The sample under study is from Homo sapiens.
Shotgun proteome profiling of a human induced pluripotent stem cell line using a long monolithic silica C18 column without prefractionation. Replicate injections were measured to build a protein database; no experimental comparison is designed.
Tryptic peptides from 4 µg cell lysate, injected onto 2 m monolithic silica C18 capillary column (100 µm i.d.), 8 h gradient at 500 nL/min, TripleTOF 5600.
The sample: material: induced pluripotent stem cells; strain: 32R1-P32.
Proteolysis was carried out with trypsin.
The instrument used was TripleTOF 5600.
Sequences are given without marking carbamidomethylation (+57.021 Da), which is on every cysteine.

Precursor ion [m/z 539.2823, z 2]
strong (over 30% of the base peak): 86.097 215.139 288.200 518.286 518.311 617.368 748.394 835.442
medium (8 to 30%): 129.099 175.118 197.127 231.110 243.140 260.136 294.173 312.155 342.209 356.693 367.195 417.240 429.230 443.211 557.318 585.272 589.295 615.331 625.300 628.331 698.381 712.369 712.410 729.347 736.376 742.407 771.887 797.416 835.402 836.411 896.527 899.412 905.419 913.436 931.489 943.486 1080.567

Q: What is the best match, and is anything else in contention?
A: ELSMVTELR 99%

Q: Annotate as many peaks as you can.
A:
86.097  imm. L/I
175.118  y1
215.139  a2
288.200  y2
312.155  b3-H2O
417.240  y3
518.286  y4
617.368  y5
748.394  y6
835.442  y7
931.489  y8-NH3

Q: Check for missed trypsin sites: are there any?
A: Zero.

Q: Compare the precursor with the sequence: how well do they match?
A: Expected m/z 539.2841; deviation -3.3 ppm.

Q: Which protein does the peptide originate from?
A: Golgin subfamily B member 1 (GOLGB1, Q14789), residues 755 to 763.